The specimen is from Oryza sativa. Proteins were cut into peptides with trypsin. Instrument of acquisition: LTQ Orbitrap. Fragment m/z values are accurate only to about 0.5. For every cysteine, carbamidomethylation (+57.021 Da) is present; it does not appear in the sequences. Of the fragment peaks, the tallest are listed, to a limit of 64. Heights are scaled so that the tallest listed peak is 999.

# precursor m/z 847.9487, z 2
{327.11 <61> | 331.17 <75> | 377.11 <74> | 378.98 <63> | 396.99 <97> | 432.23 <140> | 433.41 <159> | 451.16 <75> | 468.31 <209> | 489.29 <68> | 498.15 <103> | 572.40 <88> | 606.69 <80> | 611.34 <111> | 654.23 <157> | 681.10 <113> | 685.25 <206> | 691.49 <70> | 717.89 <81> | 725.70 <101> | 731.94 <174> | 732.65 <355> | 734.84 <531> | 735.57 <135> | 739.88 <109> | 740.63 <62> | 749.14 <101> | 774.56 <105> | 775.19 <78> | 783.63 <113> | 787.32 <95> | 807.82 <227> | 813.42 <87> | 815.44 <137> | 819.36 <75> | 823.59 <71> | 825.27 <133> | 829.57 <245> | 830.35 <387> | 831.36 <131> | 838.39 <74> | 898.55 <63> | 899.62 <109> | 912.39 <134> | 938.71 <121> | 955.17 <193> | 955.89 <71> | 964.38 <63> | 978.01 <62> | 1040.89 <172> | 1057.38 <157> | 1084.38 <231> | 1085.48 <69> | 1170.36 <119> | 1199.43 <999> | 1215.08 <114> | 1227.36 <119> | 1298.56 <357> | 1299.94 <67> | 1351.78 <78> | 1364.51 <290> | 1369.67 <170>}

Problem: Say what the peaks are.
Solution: y3 +ALK (331.17), y6 +SVH (654.23), y8 +DE (898.55), y9 +G (955.17), y10 +E (1084.38), y11 +D (1199.43), y12 +V (1298.56), y13 +A (1369.67), y13^2 (685.25), y14^2 +V (734.84), b4 (396.99), b6 +VD (611.34), b9 +EGD (912.39), b12 +ESV (1227.36), b13 +H (1364.51), y4-NH3 (451.16), b4-H2O (378.98), y4 or a5 (468.31), y10 13C (1085.48)

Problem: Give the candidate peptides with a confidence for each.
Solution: ILVAVDEGDESVHALK
Probability correct: 0.99
Alternative assignments: none close

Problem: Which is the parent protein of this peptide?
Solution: UspA domain-containing protein (OsJ_10550, A3AH58), residues 16 to 31 (other genes whose proteins hold it: 1).

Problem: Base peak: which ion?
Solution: Assignment for m/z 1199.43: y11, i.e. the last 11 residues (DEGDESVHALK), charge 1+.

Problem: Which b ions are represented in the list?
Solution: b4, b6, b9, b12 and b13.

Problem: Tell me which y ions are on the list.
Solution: y3, y6, y8, y9, y10, y11, y12, y13 and y14.